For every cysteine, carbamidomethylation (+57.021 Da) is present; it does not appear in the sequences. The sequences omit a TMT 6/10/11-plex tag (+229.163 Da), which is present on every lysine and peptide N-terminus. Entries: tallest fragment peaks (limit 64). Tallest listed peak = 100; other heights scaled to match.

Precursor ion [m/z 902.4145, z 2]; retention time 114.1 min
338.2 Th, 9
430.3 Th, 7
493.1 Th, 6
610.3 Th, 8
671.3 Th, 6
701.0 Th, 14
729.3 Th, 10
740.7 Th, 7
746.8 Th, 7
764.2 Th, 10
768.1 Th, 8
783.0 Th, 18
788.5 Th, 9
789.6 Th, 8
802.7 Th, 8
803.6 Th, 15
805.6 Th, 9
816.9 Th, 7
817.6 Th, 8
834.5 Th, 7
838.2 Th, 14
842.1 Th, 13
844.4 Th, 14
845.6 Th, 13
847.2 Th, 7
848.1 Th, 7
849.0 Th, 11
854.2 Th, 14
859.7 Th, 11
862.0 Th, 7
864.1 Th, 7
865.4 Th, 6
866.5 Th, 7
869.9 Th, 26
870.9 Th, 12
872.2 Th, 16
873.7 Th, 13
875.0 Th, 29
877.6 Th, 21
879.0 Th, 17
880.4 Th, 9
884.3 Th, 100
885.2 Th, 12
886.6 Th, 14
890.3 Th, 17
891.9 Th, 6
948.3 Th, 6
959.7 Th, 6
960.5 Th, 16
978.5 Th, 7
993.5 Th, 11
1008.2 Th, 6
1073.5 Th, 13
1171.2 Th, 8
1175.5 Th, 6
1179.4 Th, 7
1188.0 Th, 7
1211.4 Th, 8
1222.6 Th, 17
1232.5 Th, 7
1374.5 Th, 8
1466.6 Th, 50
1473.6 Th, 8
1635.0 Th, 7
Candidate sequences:
1. TVAQSEDFDEDYR (almost certain, 99%)
Modifications: only the fixed ones
Formula: C74[13C]4H115N18[15N]O30
Theoretical neutral mass: 1802.8162 Da
Precursor error: -1.0 ppm
Cleavages seen: 6 of 12
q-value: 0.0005
Residues whose order the peaks leave open: A3-Q4, S5-D7, F8-D9, E10-D11, Y12-R13
Matched peaks: b11 at 1466.6 | b9 at 1222.6 | b7 at 960.5 | y6 at 844.4 | y2 at 338.2 | y12 at 1473.6 | y11 at 1374.5 | b2 at 430.3 | y9 at 1175.5

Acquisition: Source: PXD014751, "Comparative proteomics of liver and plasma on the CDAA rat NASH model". The sample is from Rattus norvegicus. Sample conditions: strain: Han Wistar (RjHan:WI); time: 12 weeks on diet; diet: CDAA and CSAA animals mixed in one TMT plex. The protease used was trypsin. Precursors were fragmented using CID; instrument: Orbitrap Fusion Lumos. Fragment tolerance: 0.5 m/z.